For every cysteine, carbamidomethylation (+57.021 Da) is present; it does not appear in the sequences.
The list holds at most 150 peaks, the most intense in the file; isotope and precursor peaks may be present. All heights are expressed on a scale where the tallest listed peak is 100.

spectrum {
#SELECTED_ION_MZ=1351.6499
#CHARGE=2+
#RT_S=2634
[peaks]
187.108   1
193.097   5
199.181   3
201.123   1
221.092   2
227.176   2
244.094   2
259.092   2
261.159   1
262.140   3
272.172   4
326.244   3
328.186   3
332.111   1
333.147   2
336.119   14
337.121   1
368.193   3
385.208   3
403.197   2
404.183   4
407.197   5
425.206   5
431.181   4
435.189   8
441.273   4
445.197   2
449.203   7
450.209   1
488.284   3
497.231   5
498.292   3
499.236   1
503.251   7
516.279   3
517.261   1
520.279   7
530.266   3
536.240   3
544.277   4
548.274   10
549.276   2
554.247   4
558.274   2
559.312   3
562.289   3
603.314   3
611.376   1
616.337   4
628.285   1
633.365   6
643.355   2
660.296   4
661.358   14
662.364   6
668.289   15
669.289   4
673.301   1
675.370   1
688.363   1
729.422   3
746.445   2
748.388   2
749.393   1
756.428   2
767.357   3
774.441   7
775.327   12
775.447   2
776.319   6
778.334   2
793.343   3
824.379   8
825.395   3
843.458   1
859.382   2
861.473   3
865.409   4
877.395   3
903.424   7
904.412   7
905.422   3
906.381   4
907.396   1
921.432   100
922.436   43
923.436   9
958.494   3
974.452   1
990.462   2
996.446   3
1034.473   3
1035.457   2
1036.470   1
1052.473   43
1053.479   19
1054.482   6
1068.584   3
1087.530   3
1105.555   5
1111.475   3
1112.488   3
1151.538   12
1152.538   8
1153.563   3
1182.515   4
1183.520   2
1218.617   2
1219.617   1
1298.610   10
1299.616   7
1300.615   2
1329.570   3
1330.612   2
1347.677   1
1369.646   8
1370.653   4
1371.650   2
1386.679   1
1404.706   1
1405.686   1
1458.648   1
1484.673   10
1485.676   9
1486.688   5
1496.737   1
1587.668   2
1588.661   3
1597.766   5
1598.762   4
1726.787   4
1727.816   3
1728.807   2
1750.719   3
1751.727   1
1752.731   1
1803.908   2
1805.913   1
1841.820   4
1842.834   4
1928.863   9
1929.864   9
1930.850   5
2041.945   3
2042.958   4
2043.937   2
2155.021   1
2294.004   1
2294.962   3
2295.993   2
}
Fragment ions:
y2	262.140
y3	425.206
y4	554.247
y5	668.289
y6	767.357
y7	824.379
y8	921.432
y9	1052.473
y10	1151.538
y11	1298.610
y12	1369.646
y13	1484.673
y14	1597.766
y15	1726.787
y16	1841.820
y17	1928.863
y18	2041.945
y19	2155.021
b2	221.092
b3	336.119
b4	435.189
b5	548.274
b6	661.358
b7	774.441
b8	861.473
b11	1218.617
y3-18	407.197
y4-18	536.240
y8-18	903.424
y8-17	904.412
b5-18	530.266
b7-18	756.428
b8-18	843.458
b9-18	958.494
b10-18	1087.530
b13-18	1386.679
a2	193.097
a5	520.279
a6	633.365
a7	746.445
int LL-28	199.181
int LS	201.123
int LL	227.176
int NE	244.094
int VLL	326.244
int DVL	328.186
int SDE	332.111
int PGVN	368.193
int DVLL	441.273
int LSDE	445.197
int PGVNEY	660.296
b3 M+1	337.121
b5 M+1	549.276
b6 M+1	662.364
y5 M+1	669.289
b7 M+1	775.447
y8-17 M+1	905.422
y8 M+1	922.436
y8 M+2	923.436
y9 M+1	1053.479
y9 M+2	1054.482
y10 M+1	1152.538
b11 M+1	1219.617
y11 M+1	1299.616
y11 M+2	1300.615
y12 M+1	1370.653
y12 M+2	1371.650
y13 M+1	1485.676
y13 M+2	1486.688
y14 M+1	1598.762
y16 M+1	1842.834
y17 M+1	1929.864
y18 M+1	2042.958
Leading candidate: GYDVLLLSDEIDAFVMPGVNEYDK (0.99)
Formula: C122H184N26O41S
Monoisotopic mass: 2701.2833 Da
Precursor mass error: +0.7 ppm
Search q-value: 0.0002
Species: Helicobacter pylori
Precursor neutral mass: 2701.285 Da

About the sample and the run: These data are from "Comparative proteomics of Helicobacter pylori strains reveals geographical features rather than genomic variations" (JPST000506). Sample conditions: organism: Helicobacter pylori. The digesting enzyme was trypsin.